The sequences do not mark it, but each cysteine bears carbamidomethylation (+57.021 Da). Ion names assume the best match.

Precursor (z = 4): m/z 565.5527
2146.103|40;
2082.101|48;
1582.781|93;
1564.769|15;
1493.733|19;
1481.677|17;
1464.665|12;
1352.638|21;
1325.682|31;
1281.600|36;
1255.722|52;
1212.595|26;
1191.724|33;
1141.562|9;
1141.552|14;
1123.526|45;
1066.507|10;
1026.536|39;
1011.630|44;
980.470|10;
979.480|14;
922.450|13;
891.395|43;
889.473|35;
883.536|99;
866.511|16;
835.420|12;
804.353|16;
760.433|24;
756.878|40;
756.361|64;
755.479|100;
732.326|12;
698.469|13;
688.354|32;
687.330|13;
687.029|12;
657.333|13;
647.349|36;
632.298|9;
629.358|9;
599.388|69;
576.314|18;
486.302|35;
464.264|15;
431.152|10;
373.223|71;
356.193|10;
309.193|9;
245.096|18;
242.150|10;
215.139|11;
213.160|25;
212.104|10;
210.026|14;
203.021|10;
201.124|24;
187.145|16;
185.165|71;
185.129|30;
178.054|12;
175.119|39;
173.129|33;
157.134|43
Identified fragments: 173.129 [a(2)]; 175.119 [y(1)]; 201.124 [b(2)]; 356.193 [y(3)-17]; 373.223 [y(3)]; 486.302 [y(4)]; 599.388 [y(5)]; 687.029 [y(19)^3]; 755.479 [y(7)]; 866.511 [y(8)-17]; 883.536 [y(8)]; 1011.630 [y(9)]; 1191.724 [y(11)-64]; 1255.722 [y(11)]; 2082.101 [y(20)-64]; 2146.103 [y(20)]
Best hit: ISGGNDKQGFPM[Oxidation]KQGVLLPTR (high, 98%)
PTMs: oxidation on M12; Chemical formula: C98H163N29O30S; Theoretical neutral mass: 2258.1841 Da; Error: -1.1 ppm; Matched intensity: 39%; Backbone bonds with an ion: 10 of 20; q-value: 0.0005; Protein match: Small ribosomal subunit protein eS6A (RPS6A, P0CX37); Protein positions: 52-72; Organism: Saccharomyces cerevisiae; Observed mass: 2258.182 Da; Residues whose order the peaks leave open: G3-F10, P11-M12, G15-V16, P19-T20

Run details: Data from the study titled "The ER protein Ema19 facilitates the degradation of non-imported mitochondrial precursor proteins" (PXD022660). The study's record names Chlamydomonas reinhardtii and Saccharomyces cerevisiae. Recorded for this sample: material: cell lysate; medium: full medium with 2% glucose; extract: GFP-Trap co-immunoprecipitation, on-bead tryptic digest. Proteins were subjected to digestion with trypsin. MS/MS acquired on Q Exactive HF. The peak lists were processed by MaxQuant, which moves fragments of known charge to their 1+ m/z.